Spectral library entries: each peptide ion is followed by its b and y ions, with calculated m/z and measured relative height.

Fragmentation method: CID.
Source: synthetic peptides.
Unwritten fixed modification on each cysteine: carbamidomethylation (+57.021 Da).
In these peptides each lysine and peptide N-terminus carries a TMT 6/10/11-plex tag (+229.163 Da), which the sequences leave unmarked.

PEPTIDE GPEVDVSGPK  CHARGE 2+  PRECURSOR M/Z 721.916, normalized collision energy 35
BEGIN PEAKS
* 727.382	100 b5
* 617.382	53 y4
* 530.350	50 y3
* 513.287	49 b3
* 473.328	39 y2
* 831.477	34 y6
* 930.546	30 y7
* 826.451	26 b6
* 612.355	24 b4
* 913.483	24 b7
* 970.504	22 b8
* 1156.641	21 y9
* 376.276	14 y1
* 287.192	12 b1
* 716.450	4 y5
* 384.244	2 b2
* 578.824	2 y9++
* 1059.588	2 y8
* 1067.557	2 b9
END PEAKS

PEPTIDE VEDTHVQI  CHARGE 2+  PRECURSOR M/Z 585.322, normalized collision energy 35
BEGIN PEAKS
* 519.775	100 b7++
* 573.308	40 b3
* 910.483	35 b6
* 406.211	27 b5++
* 455.745	24 b6++
* 597.336	20 y5
* 811.415	17 b5
* 260.160	7 y2
* 674.356	5 b4
* 359.229	4 y3
* 496.288	2 y4
END PEAKS

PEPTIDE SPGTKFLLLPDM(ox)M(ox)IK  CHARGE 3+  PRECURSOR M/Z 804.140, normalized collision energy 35
BEGIN PEAKS
* 783.431	100 y4
* 708.455	22 b9++
* 651.913	11 b8++
* 995.510	8 y6
* 595.371	5 b7++
* 814.495	5 b11++
* 498.259	4 y6++
* 1415.903	3 b9
* 376.276	2 y1
* 538.829	2 b6++
* 1047.609	2 y14++
* 489.360	1 y2
* 1108.594	1 y7
* 1302.819	1 b8
END PEAKS

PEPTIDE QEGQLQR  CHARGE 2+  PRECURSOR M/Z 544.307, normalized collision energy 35
BEGIN PEAKS
* 672.351	100 b4
* 487.271	94 b2
* 601.342	88 y5
* 913.494	76 b6
* 785.435	67 b5
* 358.229	39 b1
* 730.384	39 y6
* 175.119	23 y1
* 416.262	8 y3
* 303.178	6 y2
* 301.174	2 y5++
* 272.664	1 y4++
END PEAKS

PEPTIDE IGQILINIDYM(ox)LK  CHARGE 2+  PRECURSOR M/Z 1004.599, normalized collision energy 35
BEGIN PEAKS
* 1209.740	100 b9
* 641.418	82 b4
* 981.629	79 b7
* 754.502	69 b5
* 1367.781	67 y9
* 867.586	62 b6
* 376.276	54 y1
* 740.936	49 y10++
* 799.459	49 y4
* 528.334	31 b3
* 1094.714	31 b8
* 1141.612	31 y7
* 914.485	28 y5
* 1254.697	26 y8
* 1632.923	21 b12
* 1665.945	21 y12
* 489.360	18 y2
* 343.254	15 b1
* 571.310	15 y7++
* 833.476	15 y12++
* 636.395	10 y3
* 804.965	10 y11++
* 1027.570	10 y6
* 1480.865	10 y10
* 1519.839	10 b11
* 400.276	8 b2
* 514.288	8 y6++
* 1372.804	8 b10
* 684.394	5 y9++
* 1608.923	3 y11
END PEAKS

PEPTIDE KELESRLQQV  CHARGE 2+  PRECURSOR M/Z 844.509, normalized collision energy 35
BEGIN PEAKS
* 730.421	100 y6
* 785.969	80 b9++
* 958.597	78 b4
* 721.940	50 b8++
* 601.369	29 b6++
* 716.471	26 b2
* 972.547	26 y8
* 587.428	22 b1
* 1101.590	20 y9
* 829.555	16 b3
* 657.911	13 b7++
* 643.389	10 y5
* 859.463	7 y7
* 523.318	4 b5++
* 1442.873	4 b8
* 430.235	3 y7++
* 1045.629	3 b5
* 1314.815	3 b7
* 487.287	2 y4
* 1201.730	1 b6
END PEAKS

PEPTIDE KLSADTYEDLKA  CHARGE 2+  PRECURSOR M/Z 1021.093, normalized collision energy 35
BEGIN PEAKS
* 973.608	100 b5
* 976.569	97 b11++
* 1481.789	91 b9
* 1068.578	70 y7
* 560.397	69 y3
* 587.428	28 b1
* 1454.758	21 y11
* 1341.674	19 y10
* 741.398	18 b9++
* 967.530	18 y6
* 1366.762	17 b8
* 447.313	16 y2
* 675.424	16 y4
* 700.512	15 b2
* 1254.641	12 y9
* 1594.873	11 b10
* 787.544	10 b3
* 1183.604	10 y8
* 858.581	8 b4
* 804.466	7 y5
* 1237.719	7 b7
* 1074.656	6 b6
* 797.940	3 b10++
* 683.885	2 b8++
END PEAKS

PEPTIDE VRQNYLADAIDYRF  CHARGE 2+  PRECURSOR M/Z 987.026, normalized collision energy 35
BEGIN PEAKS
* 1488.801	100 b11
* 485.340	87 b2
* 1189.653	77 b8
* 784.399	53 y6
* 904.486	24 b13++
* 744.859	9 y12++
* 595.330	7 b8++
* 970.463	6 y8
* 630.849	4 b9++
* 890.505	4 b5
* 1074.626	4 b7
* 1373.774	4 b10
* 826.436	3 b12++
* 450.217	2 y7++
* 600.278	2 y4
* 727.441	2 b4
* 822.910	2 y13++
* 899.426	2 y7
* 1003.589	2 b6
* 1246.610	2 y10
* 1260.690	2 b9
* 687.391	1 b10++
* 1083.547	1 y9
* 1651.864	1 b12
END PEAKS

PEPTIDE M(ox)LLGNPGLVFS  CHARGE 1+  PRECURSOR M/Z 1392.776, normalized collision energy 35
BEGIN PEAKS
* 1140.665	100 b9
* 774.438	82 b5
* 1287.733	72 b10
* 1041.596	52 b8
* 603.374	13 b3
* 928.512	9 b7
* 619.345	7 y6
* 660.395	7 b4
* 490.290	4 b2
* 871.491	4 b6
* 1016.578	4 y10
* 903.493	2 y9
END PEAKS